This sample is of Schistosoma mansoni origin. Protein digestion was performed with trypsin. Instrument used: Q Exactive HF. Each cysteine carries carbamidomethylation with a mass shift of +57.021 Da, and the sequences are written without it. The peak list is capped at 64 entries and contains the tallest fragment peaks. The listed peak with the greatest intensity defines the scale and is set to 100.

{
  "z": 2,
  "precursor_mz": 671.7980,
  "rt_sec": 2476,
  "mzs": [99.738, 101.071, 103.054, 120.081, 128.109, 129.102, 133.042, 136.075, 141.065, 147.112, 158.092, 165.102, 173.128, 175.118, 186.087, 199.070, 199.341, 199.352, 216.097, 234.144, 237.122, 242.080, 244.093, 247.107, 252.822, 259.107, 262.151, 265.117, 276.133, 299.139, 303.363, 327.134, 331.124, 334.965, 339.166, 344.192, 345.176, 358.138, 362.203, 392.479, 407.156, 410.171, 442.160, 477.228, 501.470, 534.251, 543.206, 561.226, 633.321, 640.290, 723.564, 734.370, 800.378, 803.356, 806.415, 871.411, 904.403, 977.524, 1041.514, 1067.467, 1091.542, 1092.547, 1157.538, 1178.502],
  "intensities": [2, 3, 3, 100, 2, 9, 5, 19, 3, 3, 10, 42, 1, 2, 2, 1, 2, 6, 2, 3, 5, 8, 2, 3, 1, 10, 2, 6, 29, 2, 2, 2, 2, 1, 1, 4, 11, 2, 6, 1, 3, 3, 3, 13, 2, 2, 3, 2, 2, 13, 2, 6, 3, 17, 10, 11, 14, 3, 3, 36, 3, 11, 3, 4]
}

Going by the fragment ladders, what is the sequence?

Precursor m/z 671.7980, charge 2+, neutral mass 1341.581 Da.

Take water plus a proton (19.018) as the start and read the y series from the C-terminus:
y1 147.112: +128.094 = K
y2 234.144: +87.032 = S
y3 362.203: +128.059 = Q
y4 477.228: +115.025 = D
y5 640.290: +163.062 = Y
y6 803.356: +163.066 = Y
y7 904.403: +101.047 = T
y8 1067.467: +163.064 = Y
Final y -> MH+: 275.12 = perhaps F + Q, or K + M(+15.99) (order unknown)

So far the sequence reads [275.12 Da]YTYYDQSK, with masses in place of the unread parts.

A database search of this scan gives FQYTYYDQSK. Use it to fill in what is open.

- FQ: calculated 275.127, observed 275.12
The whole peptide comes to 1341.588 Da, against 1341.581 measured.

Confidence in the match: very high, 99%
What each peak is:
147.112: y1
234.144: y2
362.203: y3
477.228: y4
640.290: y5
803.356: y6
904.403: y7
1067.467: y8
276.133: b2
129.102: y1-H2O
344.192: y3-H2O
345.176: y3-NH3
259.107: b2-NH3
216.097: QS internal
237.122: YT-CO internal
244.093: DQ internal
247.107: YT-H2O internal
265.117: YT internal
299.139: YY-CO internal
327.134: YY internal
331.124: DQS internal
407.156: YDQ internal
442.160: YYD internal
543.206: TYYD internal
101.071: Q immonium
120.081: F immonium
136.075: Y immonium